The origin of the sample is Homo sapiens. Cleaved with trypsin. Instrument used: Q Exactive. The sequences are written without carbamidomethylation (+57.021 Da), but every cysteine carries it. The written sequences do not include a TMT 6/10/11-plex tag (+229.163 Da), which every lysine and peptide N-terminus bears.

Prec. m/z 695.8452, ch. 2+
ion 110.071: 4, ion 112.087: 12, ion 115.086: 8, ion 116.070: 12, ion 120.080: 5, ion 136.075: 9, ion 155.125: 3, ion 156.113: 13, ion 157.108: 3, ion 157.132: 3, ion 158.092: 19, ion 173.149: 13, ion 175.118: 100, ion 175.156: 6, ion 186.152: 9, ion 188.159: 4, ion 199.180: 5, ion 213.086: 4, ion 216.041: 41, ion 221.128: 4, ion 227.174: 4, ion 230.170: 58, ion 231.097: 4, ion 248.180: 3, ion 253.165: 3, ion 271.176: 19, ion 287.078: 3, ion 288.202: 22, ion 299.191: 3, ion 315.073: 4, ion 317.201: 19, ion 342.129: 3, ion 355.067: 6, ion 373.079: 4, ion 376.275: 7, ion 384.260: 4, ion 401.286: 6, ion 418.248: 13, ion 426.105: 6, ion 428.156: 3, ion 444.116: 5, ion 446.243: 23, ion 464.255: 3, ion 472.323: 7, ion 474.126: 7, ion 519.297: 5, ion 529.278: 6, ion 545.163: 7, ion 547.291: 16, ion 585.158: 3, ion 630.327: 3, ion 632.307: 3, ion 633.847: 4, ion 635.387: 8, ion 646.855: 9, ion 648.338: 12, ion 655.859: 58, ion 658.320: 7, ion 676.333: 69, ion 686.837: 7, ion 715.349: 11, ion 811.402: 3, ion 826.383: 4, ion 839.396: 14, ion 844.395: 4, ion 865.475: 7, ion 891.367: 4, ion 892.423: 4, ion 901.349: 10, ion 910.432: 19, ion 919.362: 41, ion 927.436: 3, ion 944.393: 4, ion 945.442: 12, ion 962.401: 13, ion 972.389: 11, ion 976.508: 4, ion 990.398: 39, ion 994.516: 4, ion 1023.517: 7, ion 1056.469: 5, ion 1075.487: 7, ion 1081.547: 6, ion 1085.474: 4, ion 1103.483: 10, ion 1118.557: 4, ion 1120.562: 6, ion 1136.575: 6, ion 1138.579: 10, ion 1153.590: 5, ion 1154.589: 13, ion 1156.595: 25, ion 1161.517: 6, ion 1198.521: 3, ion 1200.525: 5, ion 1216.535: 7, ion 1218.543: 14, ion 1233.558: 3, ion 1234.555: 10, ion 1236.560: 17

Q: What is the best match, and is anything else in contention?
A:
1) SETEY[+79.9663]ALLR [99%]

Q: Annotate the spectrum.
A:
y1	175.118
b4	676.333
whole tag	230.170
b5	919.362
Imm-Y(ph)	216.041
b6	990.398
b2	446.243
y2	288.202
y1-NH3	158.092
y2-NH3	271.176
b1	317.201
b3	547.291
a6	962.401
a2	418.248
Imm-R-NH3	112.087
a4	648.338
y7	945.442
y5	715.349
b6-H2O	972.389
b5-H2O	901.349
b7	1103.483
precursor-H3PO4^2	646.855
Imm-Y	136.075
int. TEY[+79.9663]A	545.163
int. TEY[+79.9663]	474.126
y4	472.323
precursor-H2O^2	686.837
b4-H2O	658.320
a7	1075.487
y3	401.286
int. EY[+79.9663]A-H2O	426.105
int. EY[+79.9663]-H2O	355.067
b3-H2O	529.278
y8-H2O	1056.469
a3	519.297
int. LL-CO	199.180
int. EY[+79.9663]A	444.116
int. Y[+79.9663]A	315.073
int. EY[+79.9663]	373.079
int. LL	227.174
int. ET	231.097
b7-H2O	1085.474
a5	891.367
int. ET-H2O	213.086
y6	844.395
y3-NH3	384.260
y6-H2O	826.383
y1-H2O	157.108
int. Y[+79.9663]AL	428.156
y7-H2O	927.436
int. Y[+79.9663]A-CO	287.078

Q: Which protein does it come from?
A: Germinal center-associated signaling and motility-like protein (GCSAML, Q5JQS6), residues 106 to 114.

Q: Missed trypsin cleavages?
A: Missed cleavages: none.

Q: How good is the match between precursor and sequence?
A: Calculation gives m/z 695.8445, hence an error of +1.0 ppm.